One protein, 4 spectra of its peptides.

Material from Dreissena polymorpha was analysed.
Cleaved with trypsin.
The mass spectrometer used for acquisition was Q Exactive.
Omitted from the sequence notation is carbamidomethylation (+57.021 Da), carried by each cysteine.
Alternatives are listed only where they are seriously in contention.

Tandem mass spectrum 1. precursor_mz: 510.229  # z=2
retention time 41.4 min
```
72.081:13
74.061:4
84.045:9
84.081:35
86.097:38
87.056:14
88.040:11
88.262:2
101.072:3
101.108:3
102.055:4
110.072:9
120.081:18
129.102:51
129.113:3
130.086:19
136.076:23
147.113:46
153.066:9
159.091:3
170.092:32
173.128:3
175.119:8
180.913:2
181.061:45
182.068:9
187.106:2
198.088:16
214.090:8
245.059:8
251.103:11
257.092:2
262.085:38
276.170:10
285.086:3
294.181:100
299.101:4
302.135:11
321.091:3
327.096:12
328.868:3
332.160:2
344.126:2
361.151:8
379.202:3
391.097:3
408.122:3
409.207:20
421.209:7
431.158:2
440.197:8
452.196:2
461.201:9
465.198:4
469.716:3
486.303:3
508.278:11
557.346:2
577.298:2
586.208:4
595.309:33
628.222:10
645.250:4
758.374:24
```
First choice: NM[Oxidation]YSVDFK (0.99)
Annotation:
72.081  imm V
84.081  imm K-NH3
87.056  a1
88.040  imm D
101.108  imm K
120.081  imm F
129.102  y1-H2O
130.086  y1-NH3
136.076  imm Y
147.113  y1
187.106  int(SV)
198.088  b2-CH4SO
245.059  b2-NH3
251.103  int(YS)
262.085  b2
276.170  y2-H2O
294.181  y2
302.135  int(SVD)
361.151  b3-CH4SO
408.122  b3-NH3
409.207  y3
465.198  int(YSVD)
508.278  y4
577.298  y5-H2O
595.309  y5
758.374  y6

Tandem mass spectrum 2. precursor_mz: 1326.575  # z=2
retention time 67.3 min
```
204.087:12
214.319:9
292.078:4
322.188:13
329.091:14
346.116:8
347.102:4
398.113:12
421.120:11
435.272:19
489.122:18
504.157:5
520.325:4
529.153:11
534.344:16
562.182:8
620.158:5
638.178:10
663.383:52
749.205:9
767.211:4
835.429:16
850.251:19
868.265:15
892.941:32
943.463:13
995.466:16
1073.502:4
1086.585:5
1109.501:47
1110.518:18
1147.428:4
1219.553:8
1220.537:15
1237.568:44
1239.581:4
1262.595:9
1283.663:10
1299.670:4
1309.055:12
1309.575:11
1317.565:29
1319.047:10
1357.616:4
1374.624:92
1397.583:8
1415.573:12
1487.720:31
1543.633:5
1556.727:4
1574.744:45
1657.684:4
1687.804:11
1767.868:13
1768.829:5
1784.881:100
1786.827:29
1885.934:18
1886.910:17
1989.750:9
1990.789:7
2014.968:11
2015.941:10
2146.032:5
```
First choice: EGCCMETPLSLHQNCGDEVLFR (0.99)
Annotation:
292.078  int(CM)
322.188  y2
329.091  b3-H2O
347.102  b3
421.120  int(CME)
435.272  y3
489.122  b4-H2O
534.344  y4
620.158  b5-H2O
638.178  b5
663.383  y5
749.205  b6-H2O
767.211  b6
835.429  y7
850.251  b7-H2O
868.265  b7
892.941  y15^2
943.463  y16^2
995.466  y8
1073.502  y18^2
1109.501  y9
1147.428  b10-H2O
1219.553  y10-H2O
1220.537  y10-NH3
1237.568  y10
1317.565  p-H2O^2
1357.616  y11-NH3
1374.624  y11
1397.583  b12-H2O
1415.573  b12
1487.720  y12
1543.633  b13
1556.727  y13-H2O
1574.744  y13
1657.684  b14
1687.804  y14
1767.868  y15-NH3
1784.881  y15
1885.934  y16
1989.750  b17
2014.968  y17
2146.032  y18

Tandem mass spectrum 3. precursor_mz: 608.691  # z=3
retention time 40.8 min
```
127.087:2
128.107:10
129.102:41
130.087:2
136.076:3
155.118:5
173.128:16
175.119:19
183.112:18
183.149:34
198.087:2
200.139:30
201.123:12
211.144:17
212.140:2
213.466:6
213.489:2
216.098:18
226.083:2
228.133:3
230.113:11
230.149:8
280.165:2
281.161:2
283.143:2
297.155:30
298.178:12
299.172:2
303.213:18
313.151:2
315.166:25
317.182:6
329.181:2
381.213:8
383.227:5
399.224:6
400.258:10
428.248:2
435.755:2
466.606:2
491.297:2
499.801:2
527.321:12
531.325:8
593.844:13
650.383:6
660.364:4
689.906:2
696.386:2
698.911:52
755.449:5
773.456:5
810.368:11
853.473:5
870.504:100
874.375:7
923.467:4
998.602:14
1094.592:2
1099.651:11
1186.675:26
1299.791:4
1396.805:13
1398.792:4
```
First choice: VTNIPISTKPIEVEKR (0.99)
Annotation:
173.128  a2
175.119  y1
183.112  b2-H2O
183.149  int(IP-CO)
198.087  int(TN-H2O)
200.139  int(NI-CO)
201.123  b2
211.144  int(IP)
212.140  int(TK-H2O)
216.098  int(TN)
228.133  int(NI)
230.149  int(TK)
280.165  int(PIS-H2O)
297.155  b3-H2O
298.178  int(PIS)
299.172  int(STK-H2O)
303.213  y2
315.166  b3
317.182  int(STK)
329.181  int(TNI)
399.224  int(PIST)
400.258  a4
428.248  b4
435.755  y7^2
491.297  y8-NH3^2
499.801  y8^2
527.321  int(PISTK)
531.325  y4
593.844  y10^2
650.383  y11^2
660.364  y5
689.906  y12-H2O^2
698.911  y12^2
755.449  y13^2
773.456  y6
853.473  y7-NH3
870.504  y7
998.602  y8
1099.651  y9
1186.675  y10
1396.805  y12

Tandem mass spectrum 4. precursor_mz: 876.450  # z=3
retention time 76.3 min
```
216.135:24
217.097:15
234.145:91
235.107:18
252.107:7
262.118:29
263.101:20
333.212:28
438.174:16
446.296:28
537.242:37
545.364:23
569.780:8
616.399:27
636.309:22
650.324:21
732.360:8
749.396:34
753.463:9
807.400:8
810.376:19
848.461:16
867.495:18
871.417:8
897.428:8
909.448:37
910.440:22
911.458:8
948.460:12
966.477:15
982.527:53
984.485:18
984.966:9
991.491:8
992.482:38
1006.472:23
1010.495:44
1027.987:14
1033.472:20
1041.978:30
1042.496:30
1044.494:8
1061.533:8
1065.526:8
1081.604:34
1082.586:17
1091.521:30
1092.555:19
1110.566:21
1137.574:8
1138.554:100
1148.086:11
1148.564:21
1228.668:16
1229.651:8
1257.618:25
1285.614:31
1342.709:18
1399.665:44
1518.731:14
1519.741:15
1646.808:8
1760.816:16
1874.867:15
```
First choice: FDIYRDVTQFNFVDNHAVLVSK (0.99)
Annotation:
216.135  y2-H2O
234.145  y2
235.107  a2
252.107  int(NH)
262.118  int(FN)
263.101  b2
333.212  y3
438.174  int(DNHA)
446.296  y4
537.242  int(QFNF)
545.364  y5
569.780  b9^2
616.399  y6
753.463  y7
810.376  b6
867.495  y8
909.448  b7
982.527  y9
992.482  b8-H2O
1006.472  b16^2
1010.495  b8
1033.472  b17-NH3^2
1041.978  b17^2
1081.604  y10
1091.521  b18^2
1138.554  b9
1228.668  y11
1257.618  a10
1285.614  b10
1342.709  y12
1399.665  b11
1760.816  b14
1874.867  b15

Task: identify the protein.
Transglutaminase-like domain-containing protein (DPMN_165243, A0A9D4EVQ6).

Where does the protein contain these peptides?
FDIYRDVTQFNFVDNHAVLVSK (29-50), NMYSVDFK (87-94), VTNIPISTKPIEVEKR (580-595), EGCCMETPLSLHQNCGDEVLFR (1213-1234).

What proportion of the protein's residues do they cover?
The sequence coverage is 68 of 1299 residues, equal to 5%.